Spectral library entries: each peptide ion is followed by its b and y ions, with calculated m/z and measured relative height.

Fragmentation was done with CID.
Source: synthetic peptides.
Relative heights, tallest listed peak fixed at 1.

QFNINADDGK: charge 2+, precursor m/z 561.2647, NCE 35
619.268 <1.000> = y6
505.225 <0.265> = y5
846.395 <0.216> = y8
434.188 <0.178> = y4
732.352 <0.132> = y7
310.138 <0.107> = y6++
319.161 <0.094> = y3
423.701 <0.071> = y8++
276.134 <0.064> = b2
204.134 <0.063> = y2
503.261 <0.046> = b4
918.395 <0.044> = b8
803.368 <0.035> = b7
390.177 <0.026> = b3
993.464 <0.019> = y9
497.235 <0.015> = y9++
975.417 <0.014> = b9
688.341 <0.010> = b6
617.304 <0.009> = b5
366.680 <0.002> = y7++

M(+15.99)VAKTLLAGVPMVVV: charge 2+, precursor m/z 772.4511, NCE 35
1000.586 <1.000> = b10
713.912 <0.692> = b14++
544.316 <0.635> = y5
664.377 <0.482> = b13++
700.406 <0.189> = y7
844.496 <0.141> = b8
614.843 <0.124> = b12++
649.399 <0.068> = y13++
1297.791 <0.062> = y13
901.518 <0.056> = b9
643.385 <0.050> = y6
613.881 <0.050> = y12++
660.375 <0.044> = b6
884.527 <0.031> = y9
1228.679 <0.030> = b12
1327.748 <0.026> = b13
500.797 <0.023> = b10++
316.223 <0.018> = y3
1098.659 <0.017> = y11
549.323 <0.013> = b11++
318.148 <0.010> = b3
997.611 <0.009> = y10
446.243 <0.009> = b4
1097.639 <0.008> = b11
1226.754 <0.008> = y12
447.264 <0.008> = y4
547.291 <0.007> = b5
247.111 <0.007> = b2
387.233 <0.006> = b7++
1426.816 <0.002> = b14
217.155 <0.001> = y2
451.262 <0.001> = b9++

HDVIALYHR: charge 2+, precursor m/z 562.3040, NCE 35
871.515 <1.000> = y7
949.489 <0.955> = b8
772.446 <0.942> = y6
659.362 <0.908> = y5
253.093 <0.707> = b2
986.542 <0.489> = y8
465.246 <0.421> = b4
175.119 <0.414> = y1
352.162 <0.407> = b3
588.325 <0.347> = y4
475.241 <0.322> = y3
475.248 <0.322> = b8++
536.283 <0.248> = b5
649.367 <0.179> = b6
493.775 <0.148> = y8++
312.178 <0.133> = y2
812.430 <0.117> = b7
294.666 <0.093> = y4++
233.126 <0.040> = b4++
436.261 <0.022> = y7++
325.187 <0.021> = b6++
330.185 <0.019> = y5++
268.645 <0.005> = b5++
406.719 <0.005> = b7++

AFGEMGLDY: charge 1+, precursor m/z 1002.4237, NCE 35
821.350 <1.000> = b8
706.323 <0.732> = b7
598.254 <0.263> = y5
784.318 <0.185> = y7
536.217 <0.157> = b5
593.239 <0.135> = b6
727.297 <0.040> = y6
405.177 <0.039> = b4
467.214 <0.029> = y4
931.387 <0.019> = y8
410.192 <0.018> = y3
297.108 <0.011> = y2

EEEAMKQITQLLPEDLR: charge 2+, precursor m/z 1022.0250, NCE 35
629.325 <1.000> = y5
1084.600 <0.453> = y9
1414.725 <0.404> = b12
1325.742 <0.398> = y11
742.409 <0.370> = y6
1197.684 <0.315> = y10
1755.847 <0.248> = b15
855.493 <0.221> = y7
828.461 <0.202> = y14++
892.982 <0.170> = y15++
983.552 <0.152> = y8
959.450 <0.146> = b8
957.504 <0.146> = y16++
1453.837 <0.127> = y12
1301.641 <0.118> = b11
846.366 <0.099> = b7
288.203 <0.089> = y2
878.427 <0.079> = b15++
727.422 <0.077> = y12++
1188.557 <0.057> = b10
403.230 <0.048> = y3
590.213 <0.036> = b5
792.943 <0.036> = y13++
1640.820 <0.034> = b14
1060.498 <0.034> = b9
1584.878 <0.031> = y13
718.308 <0.028> = b6
1868.931 <0.024> = b16
459.172 <0.023> = b4
599.346 <0.019> = y10++
532.273 <0.016> = y4
388.135 <0.013> = b3
756.392 <0.011> = b13++
1511.777 <0.009> = b13
492.280 <0.006> = y8++
1655.915 <0.006> = y14
651.324 <0.006> = b11++
663.375 <0.005> = y11++
934.969 <0.005> = b16++
1784.958 <0.004> = y15
480.229 <0.004> = b8++

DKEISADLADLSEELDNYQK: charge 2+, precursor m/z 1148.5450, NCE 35
1125.506 <1.000> = y9
1238.590 <0.851> = y10
1091.031 <0.795> = y19++
1058.500 <0.694> = b10
1353.617 <0.653> = y11
1537.738 <0.614> = y13
1424.654 <0.606> = y12
1810.834 <0.396> = y16
1744.812 <0.370> = b16
552.278 <0.361> = y4
1652.765 <0.349> = y14
943.473 <0.346> = b9
759.352 <0.343> = b7
909.431 <0.303> = y7
1038.474 <0.288> = y8
1171.584 <0.245> = b11
780.389 <0.228> = y6
872.436 <0.225> = b8
667.305 <0.207> = y5
1723.802 <0.177> = y15
486.256 <0.157> = b4
1258.616 <0.157> = b12
1516.701 <0.145> = b14
1387.659 <0.135> = b13
644.325 <0.133> = b6
1629.785 <0.132> = b15
1923.918 <0.124> = y17
1011.463 <0.075> = b18++
373.172 <0.067> = b3
573.288 <0.065> = b5
1075.492 <0.059> = b19++
438.235 <0.056> = y3
962.463 <0.041> = y17++
815.396 <0.035> = b15++
1858.855 <0.033> = b17
862.405 <0.026> = y15++
769.373 <0.019> = y13++
694.333 <0.012> = b13++
677.312 <0.011> = y11++
586.296 <0.007> = b11++

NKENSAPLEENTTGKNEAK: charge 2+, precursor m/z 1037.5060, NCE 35
1430.712 <1.000> = y13
964.453 <0.201> = b18++
644.300 <0.179> = b6
928.935 <0.178> = b17++
1091.533 <0.178> = y10
916.437 <0.164> = y17++
1501.749 <0.136> = y14
962.490 <0.112> = y9
983.479 <0.095> = b9
848.447 <0.091> = y8
1220.575 <0.088> = y11
980.485 <0.085> = y18++
1702.824 <0.084> = y16
851.916 <0.081> = y16++
747.400 <0.081> = y7
1613.777 <0.071> = b15
461.235 <0.071> = y4
1588.781 <0.070> = y15
1112.522 <0.069> = b10
646.352 <0.063> = y6
854.437 <0.038> = b8
1485.682 <0.033> = b14
372.188 <0.031> = b3
1831.867 <0.030> = y17
1333.659 <0.029> = y12
1428.660 <0.029> = b13
573.263 <0.027> = b5
715.860 <0.027> = y13++
486.231 <0.026> = b4
1327.612 <0.026> = b12
1226.565 <0.022> = b11
347.193 <0.021> = y3
864.413 <0.016> = b16++
481.749 <0.014> = y9++
794.894 <0.013> = y15++
741.353 <0.013> = b7
589.330 <0.012> = y5
667.333 <0.010> = y12++
1727.819 <0.009> = b16
751.378 <0.008> = y14++
807.392 <0.008> = b15++
610.791 <0.007> = y11++
1856.862 <0.004> = b17

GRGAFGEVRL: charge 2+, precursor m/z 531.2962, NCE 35
675.321 <1.000> = b7
387.271 <0.903> = y3
502.785 <0.241> = y9++
465.749 <0.217> = b9++
848.462 <0.194> = y8
774.389 <0.088> = b8
573.336 <0.087> = y5
720.404 <0.080> = y6
271.151 <0.076> = b3
214.130 <0.054> = b2
546.278 <0.050> = b6
791.441 <0.035> = y7
489.257 <0.033> = b5
288.203 <0.023> = y2
516.314 <0.018> = y4
342.188 <0.016> = b4
360.706 <0.010> = y6++
930.490 <0.004> = b9
287.171 <0.003> = y5++
338.164 <0.003> = b7++
245.132 <0.003> = b5++
273.643 <0.002> = b6++
1004.564 <0.001> = y9
396.224 <0.001> = y7++

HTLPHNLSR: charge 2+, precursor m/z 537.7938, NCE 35
723.390 <1.000> = y6
836.474 <0.590> = y7
239.114 <0.359> = b2
469.264 <0.149> = y8++
937.521 <0.147> = y8
352.198 <0.114> = b3
362.198 <0.107> = y6++
489.278 <0.034> = y4
418.741 <0.026> = y7++
626.337 <0.022> = y5
262.151 <0.021> = y2
175.119 <0.020> = y1
313.672 <0.018> = y5++
375.235 <0.016> = y3
900.469 <0.016> = b8
813.437 <0.015> = b7
586.310 <0.015> = b5
407.222 <0.012> = b7++
700.353 <0.012> = b6
449.251 <0.007> = b4
450.738 <0.005> = b8++
245.143 <0.005> = y4++

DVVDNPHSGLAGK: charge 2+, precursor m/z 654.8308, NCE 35
766.421 <1.000> = y8
547.783 <0.826> = y11++
995.490 <0.608> = y10
880.464 <0.443> = y9
597.317 <0.398> = y12++
498.249 <0.369> = y10++
532.309 <0.324> = y6
215.103 <0.205> = b2
1094.559 <0.200> = y11
440.735 <0.197> = y9++
1034.490 <0.165> = b10
1105.527 <0.164> = b11
669.368 <0.153> = y7
777.353 <0.147> = b7
543.241 <0.141> = b5
445.277 <0.140> = y5
335.188 <0.138> = y7++
864.385 <0.124> = b8
429.198 <0.121> = b4
275.171 <0.112> = y3
314.171 <0.109> = b3
383.714 <0.074> = y8++
640.294 <0.063> = b6
1162.549 <0.058> = b12
204.134 <0.052> = y2
388.255 <0.033> = y4
921.406 <0.028> = b9
461.207 <0.019> = b9++
553.267 <0.019> = b11++
389.180 <0.008> = b7++
1193.627 <0.002> = y12

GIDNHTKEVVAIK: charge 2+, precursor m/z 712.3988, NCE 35
529.371 <1.000> = y5
547.285 <0.953> = b10++
582.804 <0.839> = b11++
639.346 <0.804> = b12++
569.833 <0.672> = y10++
887.556 <0.428> = y8
1164.601 <0.428> = b11
627.346 <0.387> = y11++
430.302 <0.345> = y4
1093.564 <0.336> = b10
994.495 <0.273> = b9
658.413 <0.268> = y6
537.242 <0.260> = b5
331.234 <0.259> = y3
1277.685 <0.247> = b12
638.289 <0.223> = b6
786.508 <0.207> = y7
1024.615 <0.196> = y9
448.217 <0.175> = b8++
766.384 <0.111> = b7
512.811 <0.109> = y9++
683.888 <0.104> = y12++
260.197 <0.097> = y2
895.427 <0.089> = b8
400.183 <0.055> = b4
497.751 <0.045> = b9++
444.282 <0.025> = y8++
1253.685 <0.024> = y11
1138.658 <0.021> = y10
286.140 <0.010> = b3

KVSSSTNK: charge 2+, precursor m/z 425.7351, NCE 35
704.357 <1.000> = b7
147.113 <0.416> = y1
623.299 <0.283> = y6
228.171 <0.124> = b2
402.235 <0.092> = b4
362.203 <0.065> = y3
722.368 <0.056> = y7
590.314 <0.052> = b6
361.688 <0.049> = y7++
312.153 <0.048> = y6++
261.156 <0.036> = y2
315.203 <0.031> = b3
489.267 <0.028> = b5
225.121 <0.026> = y4++
536.267 <0.024> = y5
449.235 <0.020> = y4
245.137 <0.016> = b5++

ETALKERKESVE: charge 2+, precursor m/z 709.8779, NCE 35
636.351 <1.000> = b11++
645.357 <0.588> = y11++
876.442 <0.335> = y7
747.400 <0.302> = y6
594.833 <0.277> = y10++
1004.537 <0.261> = y8
586.817 <0.182> = b10++
543.301 <0.180> = b9++
543.314 <0.180> = b5
956.552 <0.161> = b8
559.314 <0.109> = y9++
591.298 <0.097> = y5
672.356 <0.090> = b6
1085.595 <0.081> = b9
502.772 <0.071> = y8++
478.780 <0.065> = b8++
828.457 <0.063> = b7
302.135 <0.062> = b3
1117.621 <0.048> = y9
1188.658 <0.038> = y10
415.219 <0.036> = b4
463.203 <0.034> = y4
247.129 <0.021> = y2
334.161 <0.014> = y3
1172.627 <0.008> = b10
231.098 <0.007> = b2
1271.695 <0.003> = b11
1289.706 <0.003> = y11